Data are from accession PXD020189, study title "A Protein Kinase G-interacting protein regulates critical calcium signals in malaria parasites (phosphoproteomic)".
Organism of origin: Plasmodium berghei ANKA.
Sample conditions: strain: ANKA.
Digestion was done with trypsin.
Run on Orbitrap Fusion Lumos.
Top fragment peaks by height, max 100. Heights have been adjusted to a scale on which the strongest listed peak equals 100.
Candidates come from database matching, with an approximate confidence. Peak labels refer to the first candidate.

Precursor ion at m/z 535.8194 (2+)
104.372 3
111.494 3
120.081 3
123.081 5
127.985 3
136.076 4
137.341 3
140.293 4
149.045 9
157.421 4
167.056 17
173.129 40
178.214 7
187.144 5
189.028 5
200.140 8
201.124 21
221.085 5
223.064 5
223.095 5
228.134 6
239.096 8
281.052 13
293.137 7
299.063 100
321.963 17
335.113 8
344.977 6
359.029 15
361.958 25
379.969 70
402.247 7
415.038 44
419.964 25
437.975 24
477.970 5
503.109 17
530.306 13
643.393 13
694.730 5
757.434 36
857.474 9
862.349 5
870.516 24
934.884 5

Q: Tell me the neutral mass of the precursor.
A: Multiplying (m/z − 1.00728) by 2 gives a neutral mass of 1069.624 Da.

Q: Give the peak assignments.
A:
y3 402.247
y4 530.306
y5 643.393
y6 757.434
y7 870.516
b2 201.124
a2 173.129

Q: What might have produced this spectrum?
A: SLINLQNLR
Conf.: 0.99
Alternatives: n/a

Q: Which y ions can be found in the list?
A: y3, y4, y5, y6 and y7.